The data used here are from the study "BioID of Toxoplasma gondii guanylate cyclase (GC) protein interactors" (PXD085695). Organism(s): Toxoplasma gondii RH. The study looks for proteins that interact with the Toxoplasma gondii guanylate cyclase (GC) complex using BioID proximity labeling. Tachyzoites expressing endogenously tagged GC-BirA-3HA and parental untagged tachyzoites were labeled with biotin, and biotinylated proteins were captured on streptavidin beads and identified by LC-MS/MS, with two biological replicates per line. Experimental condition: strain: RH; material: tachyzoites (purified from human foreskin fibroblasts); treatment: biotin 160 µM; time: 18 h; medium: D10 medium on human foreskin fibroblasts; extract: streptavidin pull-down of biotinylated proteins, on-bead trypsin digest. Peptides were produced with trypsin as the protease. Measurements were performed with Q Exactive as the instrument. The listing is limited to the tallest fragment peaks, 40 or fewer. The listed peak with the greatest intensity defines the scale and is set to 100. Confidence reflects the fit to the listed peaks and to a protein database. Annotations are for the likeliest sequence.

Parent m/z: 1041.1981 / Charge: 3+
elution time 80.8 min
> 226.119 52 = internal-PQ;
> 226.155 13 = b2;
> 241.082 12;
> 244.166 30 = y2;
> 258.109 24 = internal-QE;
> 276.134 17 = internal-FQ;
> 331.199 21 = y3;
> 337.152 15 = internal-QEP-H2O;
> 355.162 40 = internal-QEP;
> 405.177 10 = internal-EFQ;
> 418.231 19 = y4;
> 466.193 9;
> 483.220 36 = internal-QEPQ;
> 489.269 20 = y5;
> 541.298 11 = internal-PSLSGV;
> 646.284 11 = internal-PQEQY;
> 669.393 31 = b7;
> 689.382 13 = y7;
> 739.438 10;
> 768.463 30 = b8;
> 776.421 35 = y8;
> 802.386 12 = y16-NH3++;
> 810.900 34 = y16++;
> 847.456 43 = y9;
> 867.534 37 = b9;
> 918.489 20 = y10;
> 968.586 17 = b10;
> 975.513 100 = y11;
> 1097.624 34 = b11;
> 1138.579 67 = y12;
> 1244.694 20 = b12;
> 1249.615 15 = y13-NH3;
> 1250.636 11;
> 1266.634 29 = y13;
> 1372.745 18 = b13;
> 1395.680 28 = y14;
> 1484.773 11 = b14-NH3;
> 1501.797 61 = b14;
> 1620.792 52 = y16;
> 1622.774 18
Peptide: KPSLSGVVVTEFQEPQEQYGAASSLASSPK, 99%
Modified residues: none
Molecular formula: C137H217N35O48
Calculated monoisotopic mass: 3120.5615 Da
Mass error: +3.5 ppm
Explained intensity: 94%
From protein: non-specific serine/threonine protein kinase (BN1205_071990, A0A0F7UVV5)